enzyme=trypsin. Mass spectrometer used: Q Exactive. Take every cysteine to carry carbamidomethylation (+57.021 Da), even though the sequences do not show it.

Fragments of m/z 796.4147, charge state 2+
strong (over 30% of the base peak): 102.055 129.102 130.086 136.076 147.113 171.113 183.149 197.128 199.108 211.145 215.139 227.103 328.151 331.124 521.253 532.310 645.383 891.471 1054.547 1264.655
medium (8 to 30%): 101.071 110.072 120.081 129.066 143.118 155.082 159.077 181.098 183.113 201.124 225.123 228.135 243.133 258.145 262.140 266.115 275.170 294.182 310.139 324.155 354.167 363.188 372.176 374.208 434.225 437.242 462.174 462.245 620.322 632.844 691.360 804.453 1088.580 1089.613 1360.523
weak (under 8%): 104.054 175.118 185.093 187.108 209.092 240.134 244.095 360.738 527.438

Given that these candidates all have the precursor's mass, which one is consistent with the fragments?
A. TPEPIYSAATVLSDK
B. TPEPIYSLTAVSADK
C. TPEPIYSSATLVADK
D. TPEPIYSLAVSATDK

The answer is TPEPIYSLAVSATDK, option D. Looking at matched b and y ions, we get 9 for A, 10 for B, 9 for C and 13 for D.

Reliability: confident, 99%
Peak assignments:
147.113  y1
262.140  y2
363.188  y3
434.225  y4
521.253  y5
620.322  y6
691.360  y7
804.453  y8
891.471  y9
1054.547  y10
632.844  y12^2+
199.108  b2
328.151  b3
129.102  y1-H2O
130.086  y1-NH3
437.242  y9-H2O^2+
181.098  b2-H2O
310.139  b3-H2O
171.113  a2
159.077  internal-SA
183.113  internal-SL-H2O
183.149  internal-PI-CO
187.108  internal-VS
201.124  internal-SL
209.092  internal-PE-H2O
211.145  internal-PI
227.103  internal-PE
240.134  internal-AVS-H2O
258.145  internal-AVS
324.155  internal-PEP
374.208  internal-PIY
102.055  imm(E)
136.076  imm(Y)